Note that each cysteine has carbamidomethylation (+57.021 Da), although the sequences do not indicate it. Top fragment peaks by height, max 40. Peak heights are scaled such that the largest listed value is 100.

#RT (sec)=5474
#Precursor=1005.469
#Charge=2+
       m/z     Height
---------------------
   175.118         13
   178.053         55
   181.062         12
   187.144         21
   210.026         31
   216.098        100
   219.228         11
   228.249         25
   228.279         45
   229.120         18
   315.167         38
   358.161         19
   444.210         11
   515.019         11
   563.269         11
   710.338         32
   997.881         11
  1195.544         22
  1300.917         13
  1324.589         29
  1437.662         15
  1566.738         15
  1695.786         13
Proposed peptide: SQVEELEDELQFTEDAK - secure
PTMs: none | Formula: C85H132N20O36 | Calculated monoisotopic mass: 2008.9113 Da | Matched intensity: 56% | Bond coverage: 8 of 16 | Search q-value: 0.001 | Observed mass: 2008.923 Da | Order not fixed by the main ion series: S1-Q2, D8-Q11, T13-K17
Explained peaks:
* 563.269 = y5
* 710.338 = y6 +F
* 1195.544 = y10
* 1324.589 = y11 +E
* 1437.662 = y12 +L
* 1566.738 = y13 +E
* 1695.786 = y14 +E
* 216.098 = b2 +SQ
* 315.167 = b3 +V
* 444.210 = b4 +E
* 229.120 = int VE
* 358.161 = int VEE

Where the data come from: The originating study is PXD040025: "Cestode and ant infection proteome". Taxon: Temnothorax nylanderi. The proteins had been digested by trypsin. The mass spectrometer used was Q Exactive HF, with HCD as the fragmentation method.